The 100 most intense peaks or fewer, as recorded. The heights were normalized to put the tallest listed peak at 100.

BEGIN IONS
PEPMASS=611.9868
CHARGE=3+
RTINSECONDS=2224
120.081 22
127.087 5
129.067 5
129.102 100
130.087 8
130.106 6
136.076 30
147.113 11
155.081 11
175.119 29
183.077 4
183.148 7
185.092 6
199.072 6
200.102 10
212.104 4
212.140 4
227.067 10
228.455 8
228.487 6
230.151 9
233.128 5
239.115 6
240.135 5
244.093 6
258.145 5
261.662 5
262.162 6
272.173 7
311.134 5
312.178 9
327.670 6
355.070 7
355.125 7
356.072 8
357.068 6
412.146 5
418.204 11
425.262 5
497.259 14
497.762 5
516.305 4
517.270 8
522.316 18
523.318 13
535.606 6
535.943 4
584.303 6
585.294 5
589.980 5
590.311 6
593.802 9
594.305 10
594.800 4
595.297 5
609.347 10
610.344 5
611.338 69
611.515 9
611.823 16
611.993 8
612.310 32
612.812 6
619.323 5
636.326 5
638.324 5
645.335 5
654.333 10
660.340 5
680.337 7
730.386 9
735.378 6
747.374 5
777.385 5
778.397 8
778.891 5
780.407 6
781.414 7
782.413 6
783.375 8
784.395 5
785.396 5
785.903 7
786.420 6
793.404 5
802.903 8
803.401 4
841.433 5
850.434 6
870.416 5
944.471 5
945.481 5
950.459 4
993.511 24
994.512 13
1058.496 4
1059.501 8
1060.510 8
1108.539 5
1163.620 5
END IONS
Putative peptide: KTPSQEGLPLEHVAGDR
Reliability: firm, 99%
Chemical formula: C78H128N24O27
Mass error: +0.3 ppm
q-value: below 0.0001
Taxon: Homo sapiens
Precursor neutral mass: 1832.939 Da
Explained peaks: 175.12 y1, 212.14 b2-H2O, 230.15 b2, 244.09 AGD internal, 327.67 y6++, 418.20 y4, 497.26 y9++, 497.76 y9++ 13C, 517.27 y5, 535.61 y15+++, 535.94 y15+++ 13C, 636.33 y6-H2O, 638.32 y12-NH3++, 654.33 y6, 783.38 y7, 802.90 y15++, 803.40 y15++ 13C, 841.43 b8, 993.51 y9, 994.51 y9 13C, 1163.62 y11

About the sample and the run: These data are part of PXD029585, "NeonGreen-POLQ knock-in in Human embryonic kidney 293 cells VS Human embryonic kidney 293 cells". The specimen is from Homo sapiens. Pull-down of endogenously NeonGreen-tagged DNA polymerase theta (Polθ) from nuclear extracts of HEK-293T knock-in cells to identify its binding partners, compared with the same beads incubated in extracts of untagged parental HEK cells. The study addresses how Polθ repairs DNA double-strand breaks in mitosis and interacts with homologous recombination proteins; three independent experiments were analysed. Conditions of this sample: strain: HEK-293T; material: nuclear extract; extract: mNeonGreen-Trap immunoprecipitation. The sample was digested using trypsin. MS instrument: Orbitrap Exploris 480 | fragmentation: HCD.